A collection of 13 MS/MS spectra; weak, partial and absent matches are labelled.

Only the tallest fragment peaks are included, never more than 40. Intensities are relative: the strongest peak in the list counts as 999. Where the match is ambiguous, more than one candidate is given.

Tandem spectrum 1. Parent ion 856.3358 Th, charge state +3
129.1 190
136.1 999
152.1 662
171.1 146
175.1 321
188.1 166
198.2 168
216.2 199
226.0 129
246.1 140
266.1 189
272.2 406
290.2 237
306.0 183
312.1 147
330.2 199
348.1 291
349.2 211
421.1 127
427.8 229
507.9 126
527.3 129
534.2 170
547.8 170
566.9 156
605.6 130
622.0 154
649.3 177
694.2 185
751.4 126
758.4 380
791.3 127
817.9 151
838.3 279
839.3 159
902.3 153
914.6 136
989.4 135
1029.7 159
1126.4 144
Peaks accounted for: no ion series assigned
Likeliest peptide: none found

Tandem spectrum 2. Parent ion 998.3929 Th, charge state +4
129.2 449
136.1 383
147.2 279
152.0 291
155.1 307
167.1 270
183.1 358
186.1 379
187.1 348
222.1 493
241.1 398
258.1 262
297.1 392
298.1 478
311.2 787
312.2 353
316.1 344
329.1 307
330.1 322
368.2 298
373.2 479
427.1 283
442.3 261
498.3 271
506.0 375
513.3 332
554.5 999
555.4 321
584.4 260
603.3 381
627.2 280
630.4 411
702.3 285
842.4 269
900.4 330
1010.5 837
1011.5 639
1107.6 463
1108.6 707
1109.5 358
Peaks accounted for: no ion series assigned
Likeliest peptide: unassigned

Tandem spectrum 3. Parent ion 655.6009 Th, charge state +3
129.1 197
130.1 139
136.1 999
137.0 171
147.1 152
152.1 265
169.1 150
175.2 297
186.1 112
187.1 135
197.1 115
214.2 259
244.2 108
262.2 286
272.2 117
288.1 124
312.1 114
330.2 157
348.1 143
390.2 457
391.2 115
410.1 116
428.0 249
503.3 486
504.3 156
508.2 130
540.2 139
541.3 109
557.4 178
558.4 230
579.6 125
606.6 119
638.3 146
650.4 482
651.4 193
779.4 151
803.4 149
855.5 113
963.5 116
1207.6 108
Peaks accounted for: no ion series assigned
Likeliest peptide: unknown

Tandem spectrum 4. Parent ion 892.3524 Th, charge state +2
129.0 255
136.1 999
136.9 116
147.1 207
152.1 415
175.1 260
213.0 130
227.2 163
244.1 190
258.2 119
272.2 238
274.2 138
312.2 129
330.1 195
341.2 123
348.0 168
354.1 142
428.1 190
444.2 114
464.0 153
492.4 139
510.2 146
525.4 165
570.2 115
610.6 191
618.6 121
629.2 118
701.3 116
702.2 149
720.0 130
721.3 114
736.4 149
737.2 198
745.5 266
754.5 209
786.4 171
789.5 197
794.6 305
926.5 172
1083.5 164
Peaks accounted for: no ion series assigned
Likeliest peptide: no confident match

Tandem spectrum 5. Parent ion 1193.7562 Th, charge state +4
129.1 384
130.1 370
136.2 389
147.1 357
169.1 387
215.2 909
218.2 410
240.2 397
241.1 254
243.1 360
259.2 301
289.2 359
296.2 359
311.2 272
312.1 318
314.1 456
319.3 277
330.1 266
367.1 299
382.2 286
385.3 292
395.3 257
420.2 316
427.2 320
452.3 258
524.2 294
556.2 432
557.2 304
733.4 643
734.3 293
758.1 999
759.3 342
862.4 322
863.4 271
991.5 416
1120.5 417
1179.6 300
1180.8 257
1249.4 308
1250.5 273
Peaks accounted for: no ion series assigned
Likeliest peptide: no reliable match

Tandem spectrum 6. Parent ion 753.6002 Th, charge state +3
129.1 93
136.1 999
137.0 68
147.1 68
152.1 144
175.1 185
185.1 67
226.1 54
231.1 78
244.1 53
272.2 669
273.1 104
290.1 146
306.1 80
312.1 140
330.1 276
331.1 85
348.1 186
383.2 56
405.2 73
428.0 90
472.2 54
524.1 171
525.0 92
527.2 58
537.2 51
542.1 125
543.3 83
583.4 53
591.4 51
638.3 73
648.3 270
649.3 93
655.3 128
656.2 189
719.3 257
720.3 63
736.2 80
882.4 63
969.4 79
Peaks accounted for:
136.1	immonium Y
175.1	y1
231.1	b2
272.2	y2-H2O
290.1	y2
405.2	y3
472.2	b5-H2O
591.4	y5
648.3	y6 or b7
656.2	y13-H3PO4++
719.3	y7
720.3	y7 M+1
882.4	y8
969.4	y9
Likeliest peptide: DDTSAASSDSDS[+79.9663]ASYAGADDDR
Conf.: doubtful, 20%
Competing matches: DDTSAASSDS[+79.9663]DSASYAGADDDR (doubtful, 20%); DDTS[+79.9663]AASSDSDSASYAGADDDR (doubtful, 15%); DDT[+79.9663]SAASSDSDSASYAGADDDR (doubtful, 15%)

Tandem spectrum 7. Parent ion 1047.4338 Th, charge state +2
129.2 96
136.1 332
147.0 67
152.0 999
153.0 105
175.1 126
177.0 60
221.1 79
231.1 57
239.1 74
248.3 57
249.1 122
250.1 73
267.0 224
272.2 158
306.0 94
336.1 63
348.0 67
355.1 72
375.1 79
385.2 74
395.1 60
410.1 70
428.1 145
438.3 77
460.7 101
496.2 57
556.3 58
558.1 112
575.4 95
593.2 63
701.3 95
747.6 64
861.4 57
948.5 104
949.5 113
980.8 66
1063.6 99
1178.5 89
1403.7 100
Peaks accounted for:
175.1	y1
239.1	a2
249.1	b2-H2O
267.0	b2
272.2	y2
336.1	b3-H2O
385.2	y3
496.2	a5
593.2	b6-H3PO4
861.4	y8
948.5	y9
1063.6	y10
1178.5	y11
1403.7	y13
Likeliest peptide: EHSGLS[+79.9663]PQDDSNSGMSIPR
Conf.: leaning, 65%
Competing matches: EHS[+79.9663]GLSPQDDSNSGMSIPR (doubtful, 35%)
Organism: Mus musculus

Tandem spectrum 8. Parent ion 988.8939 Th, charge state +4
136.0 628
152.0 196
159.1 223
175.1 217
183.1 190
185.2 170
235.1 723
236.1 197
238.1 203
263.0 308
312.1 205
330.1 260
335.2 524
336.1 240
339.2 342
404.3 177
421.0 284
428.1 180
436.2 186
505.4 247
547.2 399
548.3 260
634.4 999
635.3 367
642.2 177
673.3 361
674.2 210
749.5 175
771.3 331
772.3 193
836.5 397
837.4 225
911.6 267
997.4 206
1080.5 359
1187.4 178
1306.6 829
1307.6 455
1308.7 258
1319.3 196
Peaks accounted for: no ion series assigned
Likeliest peptide: unknown

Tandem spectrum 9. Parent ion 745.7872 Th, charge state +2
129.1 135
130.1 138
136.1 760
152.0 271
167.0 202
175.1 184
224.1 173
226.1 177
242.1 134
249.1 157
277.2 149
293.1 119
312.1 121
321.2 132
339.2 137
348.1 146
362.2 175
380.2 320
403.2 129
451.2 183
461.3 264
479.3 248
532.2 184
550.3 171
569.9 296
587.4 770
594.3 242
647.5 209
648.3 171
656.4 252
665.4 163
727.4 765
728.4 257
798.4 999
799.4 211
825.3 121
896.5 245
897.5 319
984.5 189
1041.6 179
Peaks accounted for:
175.1	y1
403.2	y5
587.4	y7
656.4	y8-H3PO4
727.4	y9-H3PO4
728.4	y9-H3PO4 M+1
798.4	y10-H3PO4
799.4	y10-H3PO4 M+1
825.3	y9
896.5	y10
897.5	y11-H3PO4
984.5	y12-H3PO4
1041.6	y13-H3PO4
Likeliest peptide: SS[+79.9663]PGSVAAS[+79.9663]PSGGGGR
Conf.: fairly confident, 85%
Competing matches: S[+79.9663]SPGSVAAS[+79.9663]PSGGGGR (doubtful, 10%)
Matched intensity: 45%
Organism: Mus musculus

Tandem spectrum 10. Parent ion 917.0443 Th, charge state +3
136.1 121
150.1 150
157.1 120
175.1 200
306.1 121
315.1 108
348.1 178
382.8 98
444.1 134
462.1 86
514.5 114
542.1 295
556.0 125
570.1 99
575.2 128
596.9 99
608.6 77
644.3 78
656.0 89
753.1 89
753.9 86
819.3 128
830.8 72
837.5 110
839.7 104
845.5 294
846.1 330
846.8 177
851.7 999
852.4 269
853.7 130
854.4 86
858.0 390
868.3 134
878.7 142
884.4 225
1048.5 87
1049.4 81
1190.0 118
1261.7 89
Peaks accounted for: no ion series assigned
Likeliest peptide: unidentified

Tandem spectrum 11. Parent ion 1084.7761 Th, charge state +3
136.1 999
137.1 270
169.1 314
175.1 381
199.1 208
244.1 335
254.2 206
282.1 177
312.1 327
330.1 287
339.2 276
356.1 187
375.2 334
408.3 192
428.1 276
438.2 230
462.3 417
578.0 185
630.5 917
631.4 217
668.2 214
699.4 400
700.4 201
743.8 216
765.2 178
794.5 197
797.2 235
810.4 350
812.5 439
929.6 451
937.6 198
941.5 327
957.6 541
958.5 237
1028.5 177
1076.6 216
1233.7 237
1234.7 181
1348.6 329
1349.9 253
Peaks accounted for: no ion series assigned
Likeliest peptide: unidentified

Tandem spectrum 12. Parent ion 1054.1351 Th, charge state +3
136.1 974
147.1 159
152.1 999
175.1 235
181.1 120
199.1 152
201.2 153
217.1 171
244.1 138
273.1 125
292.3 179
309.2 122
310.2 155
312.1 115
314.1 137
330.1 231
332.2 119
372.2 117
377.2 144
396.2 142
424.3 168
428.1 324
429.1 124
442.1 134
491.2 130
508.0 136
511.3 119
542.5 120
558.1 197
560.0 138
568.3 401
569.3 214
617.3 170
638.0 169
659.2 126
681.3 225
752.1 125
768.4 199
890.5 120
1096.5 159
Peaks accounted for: no ion series assigned
Likeliest peptide: unknown

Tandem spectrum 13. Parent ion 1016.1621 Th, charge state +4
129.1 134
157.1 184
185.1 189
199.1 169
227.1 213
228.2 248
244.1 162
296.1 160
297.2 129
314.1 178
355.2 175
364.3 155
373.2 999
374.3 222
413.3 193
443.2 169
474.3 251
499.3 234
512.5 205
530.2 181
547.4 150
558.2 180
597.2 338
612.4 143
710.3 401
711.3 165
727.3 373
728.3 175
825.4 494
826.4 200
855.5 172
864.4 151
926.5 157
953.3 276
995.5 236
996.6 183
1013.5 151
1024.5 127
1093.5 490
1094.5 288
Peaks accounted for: no ion series assigned
Likeliest peptide: unassigned

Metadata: Biological source: Mus musculus. The mass spectrometer was Orbitrap Fusion Lumos. Fragments were measured at unit resolution, so match them within 0.5 m/z.